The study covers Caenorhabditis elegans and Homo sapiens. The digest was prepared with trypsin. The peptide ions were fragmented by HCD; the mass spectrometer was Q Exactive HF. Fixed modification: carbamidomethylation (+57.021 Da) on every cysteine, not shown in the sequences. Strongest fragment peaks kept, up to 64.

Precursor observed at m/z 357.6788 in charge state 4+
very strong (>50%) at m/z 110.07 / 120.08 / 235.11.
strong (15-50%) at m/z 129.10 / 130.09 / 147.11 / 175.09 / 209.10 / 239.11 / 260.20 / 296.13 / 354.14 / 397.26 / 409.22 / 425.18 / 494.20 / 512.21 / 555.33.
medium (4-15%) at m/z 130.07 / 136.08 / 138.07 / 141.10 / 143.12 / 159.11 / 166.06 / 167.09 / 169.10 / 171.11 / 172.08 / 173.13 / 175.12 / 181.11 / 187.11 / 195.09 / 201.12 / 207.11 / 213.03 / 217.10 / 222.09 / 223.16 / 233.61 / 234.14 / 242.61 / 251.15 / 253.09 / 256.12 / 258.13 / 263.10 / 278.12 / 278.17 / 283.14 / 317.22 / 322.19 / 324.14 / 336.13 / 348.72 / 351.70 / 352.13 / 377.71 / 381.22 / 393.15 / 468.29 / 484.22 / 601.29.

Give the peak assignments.
147.11 -> y1 +K, 260.20 -> y2 +L, 397.26 -> y3 +H, 468.29 -> y4 +A, 555.33 -> y5 +S, 278.17 -> y5++, 351.70 -> y6++ +F, 239.11 -> b2 +TH, 354.14 -> b3 +D, 425.18 -> b4 +A, 512.21 -> b5 +S, 129.10 -> y1-H2O, 130.09 -> y1-NH3, 336.13 -> b3-H2O, 494.20 -> b5-H2O, 484.22 -> a5, 159.11 -> int SV-CO, 169.10 -> int SV-H2O, 181.11 -> int AH-CO, 187.11 -> int SV, 207.11 -> int FS-CO, 209.10 -> int AH, 217.10 -> int FS-H2O, 223.16 -> int HL-CO, 235.11 -> int FS, 251.15 -> int HL, 253.09 -> int HD, 263.10 -> int DF, 278.12 -> int SAH-H2O, 296.13 -> int SAH, 322.19 -> int AHL, 409.22 -> int SAHL, 110.07 -> imm. H, 120.08 -> imm. F

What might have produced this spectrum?
#1 THDASVDFSAHLK | 99%

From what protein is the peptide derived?
Nucleoside hydrolase (Y43F8C.13, Q9XWN7, Caenorhabditis elegans), residues 211 to 223.

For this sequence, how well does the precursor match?
From the calculated m/z, 357.6783, an error of +1.4 ppm follows.

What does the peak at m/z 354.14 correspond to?
The identity of the m/z 354.14 peak is b3: the first 3 residues (THD), charge 1+.